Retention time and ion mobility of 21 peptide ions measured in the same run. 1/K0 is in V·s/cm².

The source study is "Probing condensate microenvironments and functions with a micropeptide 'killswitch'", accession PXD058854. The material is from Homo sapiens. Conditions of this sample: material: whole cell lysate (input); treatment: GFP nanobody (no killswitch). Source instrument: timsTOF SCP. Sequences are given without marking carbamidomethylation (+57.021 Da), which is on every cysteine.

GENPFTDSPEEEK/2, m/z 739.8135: 23.4 min, 1/K0 1.004
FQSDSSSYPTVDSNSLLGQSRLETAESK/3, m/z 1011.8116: 37.1 min, 1/K0 1.076
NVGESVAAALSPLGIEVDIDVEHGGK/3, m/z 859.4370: 55.1 min, 1/K0 1.119
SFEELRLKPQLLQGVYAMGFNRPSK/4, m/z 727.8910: 47.8 min, 1/K0 1.003
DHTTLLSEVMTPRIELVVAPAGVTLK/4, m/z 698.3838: 58.0 min, 1/K0 0.985
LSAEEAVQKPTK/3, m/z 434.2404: 15.2 min, 1/K0 0.748
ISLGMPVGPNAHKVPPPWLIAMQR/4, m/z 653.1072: 48.7 min, 1/K0 0.911
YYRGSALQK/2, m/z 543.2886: 12.2 min, 1/K0 0.903
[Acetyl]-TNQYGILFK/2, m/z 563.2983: 44.2 min, 1/K0 0.889
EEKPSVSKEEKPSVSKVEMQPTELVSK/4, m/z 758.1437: 25.9 min, 1/K0 1.018
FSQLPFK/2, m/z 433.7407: 32.3 min, 1/K0 0.754
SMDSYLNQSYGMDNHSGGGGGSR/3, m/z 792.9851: 27.8 min, 1/K0 0.947
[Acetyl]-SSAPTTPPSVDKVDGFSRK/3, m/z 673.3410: 27.9 min, 1/K0 0.918
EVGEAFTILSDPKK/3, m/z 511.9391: 36.5 min, 1/K0 0.842
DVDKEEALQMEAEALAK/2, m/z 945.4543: 38.6 min, 1/K0 1.153
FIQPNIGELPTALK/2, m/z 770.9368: 46.2 min, 1/K0 1.071
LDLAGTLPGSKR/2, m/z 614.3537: 29.5 min, 1/K0 0.988
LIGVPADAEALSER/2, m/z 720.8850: 37.2 min, 1/K0 1.014
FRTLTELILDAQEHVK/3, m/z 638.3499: 48.5 min, 1/K0 0.919
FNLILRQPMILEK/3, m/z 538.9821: 45.5 min, 1/K0 0.771
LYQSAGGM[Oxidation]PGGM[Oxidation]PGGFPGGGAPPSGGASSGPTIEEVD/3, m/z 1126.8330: 42.2 min, 1/K0 1.078